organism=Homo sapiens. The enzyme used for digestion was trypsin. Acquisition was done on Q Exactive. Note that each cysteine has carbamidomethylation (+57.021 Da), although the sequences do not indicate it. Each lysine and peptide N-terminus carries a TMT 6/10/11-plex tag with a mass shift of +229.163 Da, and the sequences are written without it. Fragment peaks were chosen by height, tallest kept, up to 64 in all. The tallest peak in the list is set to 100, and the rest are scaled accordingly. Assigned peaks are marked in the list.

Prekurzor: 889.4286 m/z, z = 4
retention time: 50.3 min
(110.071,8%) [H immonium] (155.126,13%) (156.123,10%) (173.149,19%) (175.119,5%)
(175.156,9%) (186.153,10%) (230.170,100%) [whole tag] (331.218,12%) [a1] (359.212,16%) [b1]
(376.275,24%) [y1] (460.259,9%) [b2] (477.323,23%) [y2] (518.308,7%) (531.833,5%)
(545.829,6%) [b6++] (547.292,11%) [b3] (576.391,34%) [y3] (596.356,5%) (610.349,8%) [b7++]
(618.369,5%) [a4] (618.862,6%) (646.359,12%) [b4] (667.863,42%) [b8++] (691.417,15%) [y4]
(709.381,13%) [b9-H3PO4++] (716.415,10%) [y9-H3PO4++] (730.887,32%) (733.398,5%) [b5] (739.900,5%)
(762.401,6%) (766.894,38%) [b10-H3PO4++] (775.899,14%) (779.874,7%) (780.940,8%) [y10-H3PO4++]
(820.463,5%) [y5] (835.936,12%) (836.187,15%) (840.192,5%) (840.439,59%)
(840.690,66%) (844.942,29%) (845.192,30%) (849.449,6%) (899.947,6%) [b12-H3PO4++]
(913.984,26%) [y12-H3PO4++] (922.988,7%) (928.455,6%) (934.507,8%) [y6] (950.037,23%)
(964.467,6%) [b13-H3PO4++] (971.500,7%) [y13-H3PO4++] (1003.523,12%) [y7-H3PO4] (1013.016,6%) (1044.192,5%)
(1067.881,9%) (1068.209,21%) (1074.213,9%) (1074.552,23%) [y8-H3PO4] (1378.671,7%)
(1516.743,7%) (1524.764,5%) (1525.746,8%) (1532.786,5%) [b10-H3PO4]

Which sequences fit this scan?
ETSVSKEDT(ph)DHEEKAS(ph)NEDVTK
How sure: 99%

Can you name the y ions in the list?
y1, y2, y3, y4, y5 and y6.